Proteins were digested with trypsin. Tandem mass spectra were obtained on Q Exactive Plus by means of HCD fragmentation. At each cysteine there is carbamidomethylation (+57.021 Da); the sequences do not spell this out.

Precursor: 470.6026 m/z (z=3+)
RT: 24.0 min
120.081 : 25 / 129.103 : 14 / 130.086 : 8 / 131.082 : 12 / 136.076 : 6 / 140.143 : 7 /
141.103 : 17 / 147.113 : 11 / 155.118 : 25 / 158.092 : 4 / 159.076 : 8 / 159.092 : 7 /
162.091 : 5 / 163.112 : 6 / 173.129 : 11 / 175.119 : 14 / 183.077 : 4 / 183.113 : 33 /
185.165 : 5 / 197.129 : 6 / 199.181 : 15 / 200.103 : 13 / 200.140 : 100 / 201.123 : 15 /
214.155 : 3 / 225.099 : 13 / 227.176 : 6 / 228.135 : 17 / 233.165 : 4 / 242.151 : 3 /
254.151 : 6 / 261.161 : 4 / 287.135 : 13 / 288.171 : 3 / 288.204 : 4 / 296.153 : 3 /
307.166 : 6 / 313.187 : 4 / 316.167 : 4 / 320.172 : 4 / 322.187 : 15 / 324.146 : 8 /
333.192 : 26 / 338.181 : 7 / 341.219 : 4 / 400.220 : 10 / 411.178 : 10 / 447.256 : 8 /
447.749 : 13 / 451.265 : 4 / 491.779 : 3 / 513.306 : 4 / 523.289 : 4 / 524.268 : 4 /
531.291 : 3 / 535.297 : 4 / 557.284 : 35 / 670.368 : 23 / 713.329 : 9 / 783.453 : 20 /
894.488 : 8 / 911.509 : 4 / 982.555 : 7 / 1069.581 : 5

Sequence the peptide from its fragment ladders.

Precursor m/z 470.6026 at 3+ works out to 1408.786 Da neutral mass.

The y ions, taken from the C-terminus, build up from water plus a proton (19.018):
y1 147.113: +128.095 = K
y2 333.192: +186.079 = W
y4 557.284: +224.092 = perhaps H + S (order unknown)
y5 670.368: +113.084 = L/I
y6 783.453: +113.085 = L/I
y7 911.509: +128.056 = Q
y8 982.555: +71.046 = A
y9 1069.581: +87.026 = S
Remainder from the last y ion to MH+: 340.21 = an open gap

b series | from N-terminus | start H+ (1.007):
b2 228.135: +227.128 = perhaps A + R, or L/I + N, or Q + V (order unknown)
b3 341.219: +113.084 = L/I

These singly charged ions give only part of the sequence: <gap 227.128>LSAQLL<gap 224.092>WK. I and L are not distinguished.

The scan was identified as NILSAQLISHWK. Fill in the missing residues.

NI weighs 227.127, for the gap of 227.128.
SH weighs 224.091, for the gap of 224.092.
Whole peptide: calculated 1408.783 Da, measured 1408.786.

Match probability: 0.99
Fragment assignments: 147.113: y1; 333.192: y2; 557.284: y4; 670.368: y5; 783.453: y6; 911.509: y7; 982.555: y8; 491.779: y8(2+); 1069.581: y9; 535.297: y9(2+); 228.135: b2; 341.219: b3; 129.103: y1-H2O; 130.086: y1-NH3; 316.167: y2-NH3; 894.488: y7-NH3; 447.256: y7-H2O(2+); 447.749: y7-NH3(2+); 200.140: a2; 131.082: int(SA-CO); 159.076: int(SA); 173.129: int(LS-CO); 183.113: int(LS-H2O); 199.181: int(IL-CO); 200.103: int(AQ); 201.123: int(LS); 214.155: int(QL-CO); 225.099: int(SH); 227.176: int(IL); 242.151: int(QL); 287.135: int(SAQ); 296.153: int(HW-CO); 313.187: int(AQL); 320.172: int(ISH-H2O); 324.146: int(HW); 338.181: int(ISH); 400.220: int(LSAQ); 411.178: int(SHW); 451.265: int(LISH); 159.092: immonium W